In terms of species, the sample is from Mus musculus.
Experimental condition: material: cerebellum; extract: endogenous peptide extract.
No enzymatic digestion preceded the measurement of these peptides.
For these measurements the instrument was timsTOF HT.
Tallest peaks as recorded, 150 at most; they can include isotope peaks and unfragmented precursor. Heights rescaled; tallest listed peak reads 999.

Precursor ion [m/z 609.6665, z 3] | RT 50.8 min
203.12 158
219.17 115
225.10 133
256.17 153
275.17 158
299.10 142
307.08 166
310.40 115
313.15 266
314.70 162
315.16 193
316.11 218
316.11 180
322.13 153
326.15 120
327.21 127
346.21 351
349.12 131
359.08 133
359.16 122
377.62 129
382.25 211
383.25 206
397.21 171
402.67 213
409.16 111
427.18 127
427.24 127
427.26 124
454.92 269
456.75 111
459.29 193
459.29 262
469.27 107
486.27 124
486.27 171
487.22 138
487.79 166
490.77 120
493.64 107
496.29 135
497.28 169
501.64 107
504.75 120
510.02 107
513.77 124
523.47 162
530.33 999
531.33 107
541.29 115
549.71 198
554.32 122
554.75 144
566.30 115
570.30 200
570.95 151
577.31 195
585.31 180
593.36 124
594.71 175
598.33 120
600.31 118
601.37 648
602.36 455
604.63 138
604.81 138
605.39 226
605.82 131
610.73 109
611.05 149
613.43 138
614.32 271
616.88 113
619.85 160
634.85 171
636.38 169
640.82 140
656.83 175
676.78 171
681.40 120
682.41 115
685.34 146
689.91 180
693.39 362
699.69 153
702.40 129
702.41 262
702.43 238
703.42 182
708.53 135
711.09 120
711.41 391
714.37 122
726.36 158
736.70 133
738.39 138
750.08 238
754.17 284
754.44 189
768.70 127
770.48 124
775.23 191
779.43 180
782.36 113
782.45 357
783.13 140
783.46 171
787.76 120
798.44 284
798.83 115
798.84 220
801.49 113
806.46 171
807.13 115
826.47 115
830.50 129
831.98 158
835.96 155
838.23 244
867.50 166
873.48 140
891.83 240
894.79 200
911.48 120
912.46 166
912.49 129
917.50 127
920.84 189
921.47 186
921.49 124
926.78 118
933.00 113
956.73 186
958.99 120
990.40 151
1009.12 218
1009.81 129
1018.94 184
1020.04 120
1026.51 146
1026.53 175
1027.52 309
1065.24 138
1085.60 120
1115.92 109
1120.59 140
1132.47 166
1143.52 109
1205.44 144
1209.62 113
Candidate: SPQLATLAEDVTAALAKQ [confident]
PTMs: none; Formula: C79H135N21O28; Calculated mass: 1825.9785 Da; Error: -0.5 ppm; Bonds covered: 13 of 17; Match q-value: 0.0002; Protein match: Microtubule-associated protein 2 (Map2, P20357); Protein's organism: Mus musculus
Assignments:
ion	m/z
y5	530.33
y6	601.37
b7	711.41
b7-H2O	693.39
b8	782.45
y3	346.21
b3	313.15
y4	459.29
y7	702.41
y7 iso1	703.42
internal AED	316.11
b8 iso1	783.46
b5	497.28
y2	275.17
internal AAL	256.17
b10	1026.51
internal AALA	327.21
b6	598.33
b9	911.48
y8	801.49
b12-NH3	1209.62